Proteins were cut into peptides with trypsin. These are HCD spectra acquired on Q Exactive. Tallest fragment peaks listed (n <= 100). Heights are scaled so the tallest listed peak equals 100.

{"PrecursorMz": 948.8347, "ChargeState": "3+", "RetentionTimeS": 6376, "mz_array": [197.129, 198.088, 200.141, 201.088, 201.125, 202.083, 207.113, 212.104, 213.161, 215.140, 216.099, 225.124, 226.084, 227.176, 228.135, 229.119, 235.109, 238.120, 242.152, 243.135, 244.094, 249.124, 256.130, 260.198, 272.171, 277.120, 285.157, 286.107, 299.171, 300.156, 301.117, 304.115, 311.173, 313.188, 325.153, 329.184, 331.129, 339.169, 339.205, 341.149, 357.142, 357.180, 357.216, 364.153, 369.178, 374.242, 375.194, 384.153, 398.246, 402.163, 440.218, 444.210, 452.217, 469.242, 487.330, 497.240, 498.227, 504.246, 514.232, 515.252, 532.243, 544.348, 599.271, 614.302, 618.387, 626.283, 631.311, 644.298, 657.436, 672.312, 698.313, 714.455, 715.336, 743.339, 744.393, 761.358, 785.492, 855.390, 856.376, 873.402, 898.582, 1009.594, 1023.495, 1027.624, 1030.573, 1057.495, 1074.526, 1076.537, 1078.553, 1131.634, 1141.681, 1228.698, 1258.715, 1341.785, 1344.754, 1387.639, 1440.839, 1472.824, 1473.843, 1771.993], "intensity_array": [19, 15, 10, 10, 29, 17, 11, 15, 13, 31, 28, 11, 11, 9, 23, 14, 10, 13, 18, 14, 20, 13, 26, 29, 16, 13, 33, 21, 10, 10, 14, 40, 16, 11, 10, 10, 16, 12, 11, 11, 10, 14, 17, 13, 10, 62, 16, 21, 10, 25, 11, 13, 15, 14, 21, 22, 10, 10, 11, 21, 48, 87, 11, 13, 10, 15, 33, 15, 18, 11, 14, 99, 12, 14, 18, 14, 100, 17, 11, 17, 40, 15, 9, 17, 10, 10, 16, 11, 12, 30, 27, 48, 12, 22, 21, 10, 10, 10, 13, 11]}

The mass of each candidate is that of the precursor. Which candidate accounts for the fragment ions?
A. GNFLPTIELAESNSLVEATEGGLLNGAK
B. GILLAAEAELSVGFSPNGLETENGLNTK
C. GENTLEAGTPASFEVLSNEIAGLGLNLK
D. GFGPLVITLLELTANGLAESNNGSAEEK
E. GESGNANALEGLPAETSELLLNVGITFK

Answer C: GENTLEAGTPASFEVLSNEIAGLGLNLK.

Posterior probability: 0.99
Fragment assignments: 197.129 (int. TL-H2O) | 198.088 (int. NT-H2O) | 200.141 (int. LN-CO) | 201.088 (int. EA) | 201.125 (int. LS) | 202.083 (int. SN) | 207.113 (int. SF-CO) | 213.161 (int. VL) | 215.140 (int. TL) | 216.099 (int. NT) | 225.124 (int. LE-H2O) | 226.084 (int. EN-H2O) | 228.135 (int. LN) | 229.119 (int. EV) | 235.109 (int. SF) | 238.120 (int. GTP-H2O) | 242.152 (int. IAG) | 243.135 (int. LE) | 244.094 (int. EN) | 249.124 (int. FE-CO) | 256.130 (int. GTP) | 260.198 (y(2)) | 277.120 (int. FE) | 285.157 (int. GLN) | 301.117 (b(3)) | 311.173 (int. NTL-H2O) | 329.184 (int. NTL) | 331.129 (int. SNE) | 339.169 (int. NEI-H2O) | 357.180 (int. NEI) | 357.216 (y(3)-NH3) | 364.153 (int. SFE) | 374.242 (y(3)) | 384.153 (b(4)-H2O) | 398.246 (int. LGLN) | 402.163 (b(4)) | 444.210 (int. LSNE) | 487.330 (y(4)) | 497.240 (b(5)-H2O) | 498.227 (b(5)-NH3) | 515.252 (b(5)) | 532.243 (int. PASFE) | 544.348 (y(5)) | 626.283 (b(6)-H2O) | 631.311 (int. PASFEV) | 644.298 (b(6)) | 657.436 (y(6)) | 698.313 (b(7)-NH3) | 714.455 (y(7)) | 715.336 (b(7)) | 785.492 (y(8)) | 855.390 (b(9)-H2O) | 856.376 (b(9)-NH3) | 873.402 (b(9)) | 898.582 (y(9)) | 1009.594 (y(10)-H2O) | 1023.495 (b(11)-H2O) | 1027.624 (y(10)) | 1141.681 (y(11)) | 1228.698 (y(12)) | 1341.785 (y(13)) | 1440.839 (y(14))